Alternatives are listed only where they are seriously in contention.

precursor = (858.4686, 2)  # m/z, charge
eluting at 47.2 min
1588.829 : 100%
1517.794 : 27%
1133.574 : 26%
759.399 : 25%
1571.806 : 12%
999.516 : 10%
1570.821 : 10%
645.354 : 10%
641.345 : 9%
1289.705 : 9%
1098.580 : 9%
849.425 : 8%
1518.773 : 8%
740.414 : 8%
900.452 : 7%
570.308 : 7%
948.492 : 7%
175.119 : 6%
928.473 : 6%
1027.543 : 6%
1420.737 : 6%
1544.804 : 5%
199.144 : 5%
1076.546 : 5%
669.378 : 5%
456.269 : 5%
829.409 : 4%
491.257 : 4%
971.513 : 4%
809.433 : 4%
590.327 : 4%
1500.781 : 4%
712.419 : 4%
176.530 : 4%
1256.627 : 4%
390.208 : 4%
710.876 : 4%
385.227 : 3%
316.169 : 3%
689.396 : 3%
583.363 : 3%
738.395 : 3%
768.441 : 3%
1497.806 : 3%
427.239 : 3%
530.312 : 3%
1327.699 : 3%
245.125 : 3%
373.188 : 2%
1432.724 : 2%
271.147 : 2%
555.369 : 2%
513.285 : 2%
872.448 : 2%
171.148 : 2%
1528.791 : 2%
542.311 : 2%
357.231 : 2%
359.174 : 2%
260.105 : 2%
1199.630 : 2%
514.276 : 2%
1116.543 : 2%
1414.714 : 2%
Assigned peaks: 171.148 [a2], 175.119 [y1], 199.144 [b2], 245.125 [y2-NH3], 260.105 [VC(+57.02) internal], 359.174 [VC(+57.02)V internal], 373.188 [y4-NH3], 385.227 [PMK(+28.03) internal], 390.208 [y4], 427.239 [b4], 491.257 [y5], 514.276 [b9++], 555.369 [a5], 570.308 [PMK(+28.03)GQ internal], 583.363 [b5], 590.327 [y6], 645.354 [y12++], 669.378 [PMK(+28.03)GQV internal], 689.396 [y7], 710.876 [y13++], 759.399 [y14++], 768.441 [b7], 849.425 [y8], 948.492 [y9], 1027.543 [b9], 1076.546 [y10], 1116.543 [y11-NH3], 1133.574 [y11], 1289.705 [y12], 1420.737 [y13], 1500.781 [y14-NH3], 1517.794 [y14], 1570.821 [y15-H2O], 1571.806 [y15-NH3], 1588.829 [y15]
First choice: (+28.03)-VAPMK(+28.03)GQVC(+57.02)VVTGASR
Reliability: fairly high, 90%
Formula: C73H130N22O21S2
Monoisotopic mass: 1714.9222 Da
Share of listed intensity explained: 72%
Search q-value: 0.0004
Protein match: Dehydrogenase/reductase SDR family member 1 (Dhrs1, Q99L04)
Measured neutral mass: 1714.923 Da
Stretches of unproven order: G13-S15

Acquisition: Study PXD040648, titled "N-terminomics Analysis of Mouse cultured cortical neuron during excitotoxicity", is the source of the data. Biological source: Mus musculus. The study asks which neuronal proteins are proteolytically processed during glutamate-induced excitotoxicity, using N-terminomics (TAILS) on cultured mouse cortical neurons. Untreated neurons and neurons treated with 100 µM glutamate, with or without 20 µM calpeptin, for 30 or 240 min were differentially dimethyl-labelled and combined 1:1, in three biological replicates. These runs appear to be fractions of a calpeptin plus glutamate, 240 min, replicate 3 mix. Experimental condition: strain: C57BL/6; material: primary cortical neurons (embryonic, 7 days in vitro); medium: neurobasal medium with B27; extract: N-terminal peptide enrichment (TAILS); fraction: fraction 2. The sample was digested using trypsin. MS instrument: LTQ Orbitrap | fragmentation: HCD.